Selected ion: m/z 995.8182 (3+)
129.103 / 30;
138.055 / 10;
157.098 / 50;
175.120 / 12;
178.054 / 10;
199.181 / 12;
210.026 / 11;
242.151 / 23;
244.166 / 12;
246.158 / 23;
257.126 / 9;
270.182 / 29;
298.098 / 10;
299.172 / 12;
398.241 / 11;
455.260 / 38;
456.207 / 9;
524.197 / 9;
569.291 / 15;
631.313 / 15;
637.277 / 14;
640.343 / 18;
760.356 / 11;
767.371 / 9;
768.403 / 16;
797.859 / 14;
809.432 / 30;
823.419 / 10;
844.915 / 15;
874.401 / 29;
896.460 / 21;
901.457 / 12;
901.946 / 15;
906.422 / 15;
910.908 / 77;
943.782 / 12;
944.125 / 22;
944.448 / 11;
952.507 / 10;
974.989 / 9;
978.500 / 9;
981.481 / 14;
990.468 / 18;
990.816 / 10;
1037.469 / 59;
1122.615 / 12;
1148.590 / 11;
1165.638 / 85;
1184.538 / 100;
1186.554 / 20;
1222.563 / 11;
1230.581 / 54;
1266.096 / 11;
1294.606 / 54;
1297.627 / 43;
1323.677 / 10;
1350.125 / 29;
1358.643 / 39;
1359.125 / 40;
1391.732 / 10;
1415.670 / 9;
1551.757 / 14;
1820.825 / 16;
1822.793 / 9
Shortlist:
- [Carbamyl]-LIQGAPTIRGDPEC[Carbamidomethyl]HLFYNEQQEAR (probable, 85%)
Modifications: carbamylation on the N-terminus and carbamidomethylation on C14 | Elemental formula: C128H197N39O42S | Bond coverage: 16 of 24 | Protein: Insulin-like growth factor-binding protein 2 (IGFBP2, P18065) | Location: 293-317 | Order not fixed by the main ion series: P6-D11, P12-E13, Q21-E23
Peak annotations: 129.103 a1; 157.098 b1; 175.120 y1; 242.151 int(IQ); 246.158 y2; 257.126 int(QQ); 270.182 b2; 298.098 int(C[Carbamidomethyl]H); 299.172 int(IQG); 398.241 b3; 455.260 b4; 524.197 int(PEC[Carbamidomethyl]H); 631.313 y5; 637.277 int(PEC[Carbamidomethyl]HL); 640.343 int(PTIRGD); 760.356 y6; 797.859 y12^2; 844.915 b15^2; 874.401 y7; 901.457 b16^2; 910.908 y14^2; 943.782 y24^3; 944.125 y24^3+i; 974.989 b17^2; 1037.469 y8; 1165.638 b11; 1184.538 y9; 1230.581 y20^2; 1266.096 y21^2; 1294.606 y22^2; 1297.627 y10; 1350.125 y23-17^2; 1358.643 y23^2; 1391.732 b13; 1551.757 b14

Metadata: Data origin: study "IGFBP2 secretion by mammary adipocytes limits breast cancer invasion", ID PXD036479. This sample is of Homo sapiens origin. The sample: material: conditioned medium; extract: GFP-trap immunoprecipitation after DTBP cross-linking. Digested with trypsin. MS instrument: Q Exactive HF | fragmentation: HCD.